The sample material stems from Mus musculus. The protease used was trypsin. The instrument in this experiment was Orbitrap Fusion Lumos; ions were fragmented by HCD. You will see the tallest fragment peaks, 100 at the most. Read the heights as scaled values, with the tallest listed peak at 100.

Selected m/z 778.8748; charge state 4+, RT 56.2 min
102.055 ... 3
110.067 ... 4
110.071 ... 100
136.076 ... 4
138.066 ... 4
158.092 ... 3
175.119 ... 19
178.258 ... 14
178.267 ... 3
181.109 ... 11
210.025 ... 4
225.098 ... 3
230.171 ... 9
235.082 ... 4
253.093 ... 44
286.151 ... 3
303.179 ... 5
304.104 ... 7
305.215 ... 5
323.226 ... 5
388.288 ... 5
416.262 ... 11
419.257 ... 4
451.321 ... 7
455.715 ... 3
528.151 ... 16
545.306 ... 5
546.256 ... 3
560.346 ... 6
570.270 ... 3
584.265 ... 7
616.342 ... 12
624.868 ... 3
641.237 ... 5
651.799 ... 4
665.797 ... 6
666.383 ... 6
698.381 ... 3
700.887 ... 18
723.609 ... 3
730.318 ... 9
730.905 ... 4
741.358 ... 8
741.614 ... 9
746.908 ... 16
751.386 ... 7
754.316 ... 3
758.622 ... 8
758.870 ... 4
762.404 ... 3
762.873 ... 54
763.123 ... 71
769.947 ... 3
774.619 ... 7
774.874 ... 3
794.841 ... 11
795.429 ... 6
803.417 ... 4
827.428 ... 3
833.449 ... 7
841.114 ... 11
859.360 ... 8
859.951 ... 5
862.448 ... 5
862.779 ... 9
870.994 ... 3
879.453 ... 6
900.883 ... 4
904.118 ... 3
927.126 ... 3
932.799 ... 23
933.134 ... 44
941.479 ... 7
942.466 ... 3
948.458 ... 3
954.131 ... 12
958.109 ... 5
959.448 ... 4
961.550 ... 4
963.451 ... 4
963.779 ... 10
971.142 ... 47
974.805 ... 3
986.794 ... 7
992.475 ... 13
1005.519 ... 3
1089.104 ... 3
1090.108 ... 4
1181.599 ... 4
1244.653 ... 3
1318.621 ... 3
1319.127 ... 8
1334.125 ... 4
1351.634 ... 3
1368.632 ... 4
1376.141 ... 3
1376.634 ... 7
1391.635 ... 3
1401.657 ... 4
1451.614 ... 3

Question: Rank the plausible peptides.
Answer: HDC(+57.02)DLLREQYEEEM(+15.99)EAK(+304.21)AELQR
Conf.: 99%

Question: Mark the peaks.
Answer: 102.055: imm(E) | 110.071: imm(H) | 136.076: imm(Y) | 158.092: y1-NH3 | 175.119: y1 | 225.098: a2 | 235.082: b2-H2O | 253.093: b2 | 286.151: y2-NH3 | 303.179: y2 | 305.215: tag ion | 416.262: y3 | 455.715: b7²⁺ | 528.151: b4 | 545.306: y4 | 560.346: y7²⁺ | 584.265: b9²⁺ | 616.342: y5 | 624.868: y8²⁺ | 641.237: b5 | 665.797: b10²⁺ | 666.383: y9-CH4SO²⁺ | 698.381: y9²⁺ | 730.318: b11²⁺ | 754.316: b6 | 762.873: parent-CH4SO⁴⁺ | 763.123: parent-CH4SO⁴⁺ iso1 | 774.619: parent-NH3⁴⁺ | 774.874: parent-NH3⁴⁺ iso1 | 794.841: b12²⁺ | 795.429: y11-CH4SO²⁺ | 827.428: y11²⁺ | 859.360: b13²⁺ | 862.448: y18³⁺ | 862.779: y18³⁺ iso1 | 954.131: y20³⁺ | 992.475: y21³⁺

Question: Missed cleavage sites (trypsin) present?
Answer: Cleavage did not occur after R7 and K17; the total is 2.

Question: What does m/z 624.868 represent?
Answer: The ion y8²⁺ accounts for m/z 624.868: the last 8 residues (EAKAELQR), charge 2+.

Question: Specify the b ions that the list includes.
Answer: b2, b4, b5, b6, b7, b9, b10, b11, b12 and b13.